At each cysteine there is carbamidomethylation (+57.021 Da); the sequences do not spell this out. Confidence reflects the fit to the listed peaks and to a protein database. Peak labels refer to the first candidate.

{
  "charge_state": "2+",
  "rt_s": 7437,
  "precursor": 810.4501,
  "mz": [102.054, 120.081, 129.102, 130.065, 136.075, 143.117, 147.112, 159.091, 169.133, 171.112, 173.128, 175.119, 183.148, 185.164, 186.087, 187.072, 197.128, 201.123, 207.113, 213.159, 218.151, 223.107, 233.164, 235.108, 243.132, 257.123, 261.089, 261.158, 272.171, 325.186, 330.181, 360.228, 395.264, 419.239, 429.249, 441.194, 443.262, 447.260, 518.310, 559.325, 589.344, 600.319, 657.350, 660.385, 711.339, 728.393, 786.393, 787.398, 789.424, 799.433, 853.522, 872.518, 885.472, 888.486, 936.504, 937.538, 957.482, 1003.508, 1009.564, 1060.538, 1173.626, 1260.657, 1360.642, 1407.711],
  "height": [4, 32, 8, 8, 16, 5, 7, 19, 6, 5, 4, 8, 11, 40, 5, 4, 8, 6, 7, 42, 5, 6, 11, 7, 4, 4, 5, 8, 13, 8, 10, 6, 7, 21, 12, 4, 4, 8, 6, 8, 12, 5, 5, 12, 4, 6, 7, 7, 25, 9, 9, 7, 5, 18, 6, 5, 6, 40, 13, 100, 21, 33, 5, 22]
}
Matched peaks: 175.119 [y_1 +R] | 272.171 [y_2 +P] | 419.239 [y_3 +F] | 518.310 [y_4 +V] | 589.344 [y_5 +A] | 660.385 [y_6 +A] | 789.424 [y_7 +E] | 888.486 [y_8 +V] | 1003.508 [y_9 +D] | 1060.538 [y_10 +G] | 1173.626 [y_11 +L] | 1260.657 [y_12 +S] | 1407.711 [y_13 +F] | 213.159 [b_2 +LV] | 360.228 [b_3 +F] | 447.260 [b_4 +S] | 429.249 [b_4-H2O] | 185.164 [a_2] | 143.117 [LG-CO internal] | 171.112 [LG internal] | 173.128 [SL-CO internal] | 201.123 [SL internal] | 207.113 [FS-CO internal] | 235.108 [FS internal] | 102.054 [immonium E] | 120.081 [immonium F]
Proposed peptide: LVFSLGDVEAAVFPR 0.80; LVFSLGDIDAAVFPR 0.10
Another sequence also explains some of the peaks.

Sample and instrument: The sample was digested using trypsin. Fragmentation was carried out by HCD, with Orbitrap Exploris 480 as the instrument.